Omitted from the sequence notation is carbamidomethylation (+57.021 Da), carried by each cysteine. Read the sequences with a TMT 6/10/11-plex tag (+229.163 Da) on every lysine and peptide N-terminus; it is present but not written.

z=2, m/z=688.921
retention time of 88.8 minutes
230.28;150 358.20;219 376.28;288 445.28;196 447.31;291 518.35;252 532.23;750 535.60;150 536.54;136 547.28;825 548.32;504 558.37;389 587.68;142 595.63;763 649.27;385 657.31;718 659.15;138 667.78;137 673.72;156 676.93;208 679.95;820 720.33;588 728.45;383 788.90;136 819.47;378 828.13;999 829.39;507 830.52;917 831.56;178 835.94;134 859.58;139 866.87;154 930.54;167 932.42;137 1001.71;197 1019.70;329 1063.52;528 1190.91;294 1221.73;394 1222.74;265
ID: QSLVAMAAK
Reliability: secure
Runners-up: none in contention
Modified residues: only the fixed ones; Elemental formula: C55[13C]8H111N13[15N]2O16S; Bond coverage: 8 of 8; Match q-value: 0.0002; Source protein: DNA-directed RNA polymerases I (PAPYR_2523, A0ABQ8UQG1); Position in protein: 110-118
Labelled peaks: 358.20 (b1); 376.28 (y1); 445.28 (b2); 447.31 (y2); 518.35 (y3); 558.37 (b3); 649.27 (y4); 657.31 (b4); 679.95 (parent-H2O++); 720.33 (y5); 728.45 (b5); 819.47 (y6); 859.58 (b6); 930.54 (b7); 1019.70 (y8)

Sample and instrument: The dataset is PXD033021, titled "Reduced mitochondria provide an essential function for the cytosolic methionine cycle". The sample material stems from Paratrimastix pyriformis. Sample details: material: cells; tmt channels: differential centrifugation subcellular fractions (LOPIT). Digestion was done with trypsin. Fragmentation was carried out by CID, with Orbitrap Fusion as the instrument. Low-resolution MS/MS; allow 0.5 m/z on fragment masses.